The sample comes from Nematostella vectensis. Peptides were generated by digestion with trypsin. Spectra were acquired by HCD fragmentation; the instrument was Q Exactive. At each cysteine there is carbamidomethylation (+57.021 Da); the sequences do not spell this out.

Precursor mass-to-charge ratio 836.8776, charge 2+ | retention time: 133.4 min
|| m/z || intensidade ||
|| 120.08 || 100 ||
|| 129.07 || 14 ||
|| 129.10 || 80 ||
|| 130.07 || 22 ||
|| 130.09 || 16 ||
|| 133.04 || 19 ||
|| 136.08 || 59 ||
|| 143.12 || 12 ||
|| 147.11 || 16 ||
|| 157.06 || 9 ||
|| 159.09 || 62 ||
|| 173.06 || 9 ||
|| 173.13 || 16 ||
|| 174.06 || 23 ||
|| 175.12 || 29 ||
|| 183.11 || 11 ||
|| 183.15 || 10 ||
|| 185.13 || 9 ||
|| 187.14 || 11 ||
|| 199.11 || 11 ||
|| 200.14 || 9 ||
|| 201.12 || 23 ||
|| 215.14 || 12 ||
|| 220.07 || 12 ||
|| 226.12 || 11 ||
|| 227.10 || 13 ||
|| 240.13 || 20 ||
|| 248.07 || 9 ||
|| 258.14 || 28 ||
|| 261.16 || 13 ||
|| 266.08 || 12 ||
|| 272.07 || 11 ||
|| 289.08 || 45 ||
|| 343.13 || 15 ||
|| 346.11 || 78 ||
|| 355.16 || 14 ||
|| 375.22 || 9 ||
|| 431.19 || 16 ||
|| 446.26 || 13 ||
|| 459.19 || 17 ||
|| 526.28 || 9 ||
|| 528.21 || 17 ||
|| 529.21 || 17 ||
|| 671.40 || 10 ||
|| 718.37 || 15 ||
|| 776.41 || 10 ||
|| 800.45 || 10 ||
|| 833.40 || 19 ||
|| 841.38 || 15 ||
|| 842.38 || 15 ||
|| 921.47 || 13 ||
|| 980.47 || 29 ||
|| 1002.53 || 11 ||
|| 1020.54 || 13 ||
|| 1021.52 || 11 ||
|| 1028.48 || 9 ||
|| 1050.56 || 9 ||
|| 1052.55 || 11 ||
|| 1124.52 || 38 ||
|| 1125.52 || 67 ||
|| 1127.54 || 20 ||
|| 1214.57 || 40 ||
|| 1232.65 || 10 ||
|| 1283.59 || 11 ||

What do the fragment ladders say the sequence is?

The precursor at m/z 836.8776, charge 2+, has a neutral mass of 1671.741 Da.

y ladder, starting at 19.018 for water plus a proton, read from the C-terminus:
y1 147.11: +128.09 = K
y3 375.22: +228.11 = possibly D + L/I, or E + V, or M + P (order not shown)
y4 446.26: +71.04 = A
y 718.37: +272.11 = an unresolved gap
y 833.40: +115.03 = D
y 980.47: +147.07 = F
y 1127.54: +147.07 = F
y 1214.57: +87.03 = S
Subtracting the last y ion from MH+: 458.18 = an unresolved gap

b series (read from the N-terminus; start 1.007, a proton):
b1 174.06: +173.05 = M with the terminal +42.01
b2 289.08: +115.02 = D
b3 346.11: +57.03 = G
b4 459.19: +113.08 = L/I

So far the sequence reads (+42.01)-MDGLSFFD[272.11 Da]A[228.11 Da]K, with masses in place of the unread parts. Each L may be isoleucine.

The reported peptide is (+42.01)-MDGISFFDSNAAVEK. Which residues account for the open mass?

272.11 Da is SNA, whose residues add up to 272.112.
228.11 Da is VE, whose residues add up to 228.111.
Peptide mass: 1671.745 Da (calculated).

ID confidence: 99%
Fragment ions:
- 120.08: Imm-F
- 129.10: y1-H2O
- 346.11: b3
- 289.08: b2
- 1214.57: y11
- 980.47: y9
- 258.14: y2-H2O
- 174.06: b1
- 1127.54: y10
- 833.40: y8
- 459.19: b4
- 528.21: b5-H2O
- 130.09: y1-NH3
- 147.11: y1
- 431.19: a4
- 718.37: y7
- 446.26: y4
- 375.22: y3